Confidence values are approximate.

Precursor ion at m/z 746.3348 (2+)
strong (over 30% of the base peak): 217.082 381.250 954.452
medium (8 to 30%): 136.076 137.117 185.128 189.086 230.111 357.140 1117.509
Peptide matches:
#1 SEGTYC[Carbamidomethyl]C[Carbamidomethyl]GPVPVR[Label:13C(6)15N(4)], probable
Elemental formula: C55[13C]6H96N14[15N]4O21S2
Calculated mass: 1490.6522 Da
Explained intensity: 89%
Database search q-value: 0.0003
Source protein: Protein-glutamine gamma-glutamyltransferase 2 (TGM2, P21980)
Order not fixed by the main ion series: S1-E2, G3-T4, C6-V10, P11-V12
Fragment annotation: 136.08 (imm. Y) | 185.13 (y(1)) | 189.09 (a(2)) | 217.08 (b(2)) | 357.14 (b(4)-H2O) | 381.25 (y(3)) | 954.45 (y(8)) | 1117.51 (y(9))

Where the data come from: SILAC-labeled Huh7.5 cells, biotin labeling, streptavidin pull-down of mixed light/heavy lysates, SDS-PAGE and in-gel trypsin digestion; nanoAcquity C18 60 min gradient, Q Exactive DDA top15 HCD. Conditions of this sample: organism: Homo sapiens; hepatitis C virus; strain: Huh7.5; material: cell lysate streptavidin pull-down; extract: biotinylated proteins, streptavidin enrichment, in-gel trypsin digest. Proteins were subjected to digestion with trypsin. Run on Q Exactive, fragmented with HCD.